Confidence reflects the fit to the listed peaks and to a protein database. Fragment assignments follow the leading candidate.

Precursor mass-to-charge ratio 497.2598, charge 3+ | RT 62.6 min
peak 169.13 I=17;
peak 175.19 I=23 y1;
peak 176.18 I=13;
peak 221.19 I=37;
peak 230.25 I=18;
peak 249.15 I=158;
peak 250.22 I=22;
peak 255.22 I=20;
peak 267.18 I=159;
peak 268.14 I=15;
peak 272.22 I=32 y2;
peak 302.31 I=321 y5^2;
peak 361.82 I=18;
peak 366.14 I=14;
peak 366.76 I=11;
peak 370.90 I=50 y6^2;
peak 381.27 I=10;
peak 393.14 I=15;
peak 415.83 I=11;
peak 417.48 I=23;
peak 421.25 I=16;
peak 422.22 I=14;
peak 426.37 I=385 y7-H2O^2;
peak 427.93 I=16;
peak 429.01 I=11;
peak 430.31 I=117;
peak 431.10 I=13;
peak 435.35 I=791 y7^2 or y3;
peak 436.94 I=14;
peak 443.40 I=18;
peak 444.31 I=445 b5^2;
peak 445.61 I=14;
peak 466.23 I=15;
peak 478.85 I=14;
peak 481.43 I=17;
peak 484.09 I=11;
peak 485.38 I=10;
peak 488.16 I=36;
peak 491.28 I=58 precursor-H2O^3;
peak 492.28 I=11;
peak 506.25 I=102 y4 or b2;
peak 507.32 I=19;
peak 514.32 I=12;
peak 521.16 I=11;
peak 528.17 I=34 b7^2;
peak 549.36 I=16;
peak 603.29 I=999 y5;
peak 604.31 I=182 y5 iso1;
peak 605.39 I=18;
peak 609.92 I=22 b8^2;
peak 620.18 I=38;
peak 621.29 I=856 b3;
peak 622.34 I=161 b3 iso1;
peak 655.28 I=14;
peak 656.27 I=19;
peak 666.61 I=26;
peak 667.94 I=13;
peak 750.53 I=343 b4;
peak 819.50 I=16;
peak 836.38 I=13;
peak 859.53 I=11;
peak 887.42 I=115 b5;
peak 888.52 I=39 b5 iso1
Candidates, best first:
- (tmt)-YLDEHPAYPR [99%]
Modified residues: a TMT 6/10/11-plex tag on the N-terminus | Mass error: +0.8 ppm | Backbone bonds with an ion: 6 of 9 | Measured neutral mass: 1488.758 Da | Stretches of unproven order: Y1-D3, P6-A7

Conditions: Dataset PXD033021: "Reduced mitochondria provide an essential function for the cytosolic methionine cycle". Species sampled: Paratrimastix pyriformis. Recorded for this sample: material: cells; tmt channels: differential centrifugation subcellular fractions (LOPIT). The proteins underwent trypsin digestion. Spectra were recorded on Orbitrap Fusion using CID fragmentation. Expect fragment mass errors of up to 0.5 m/z.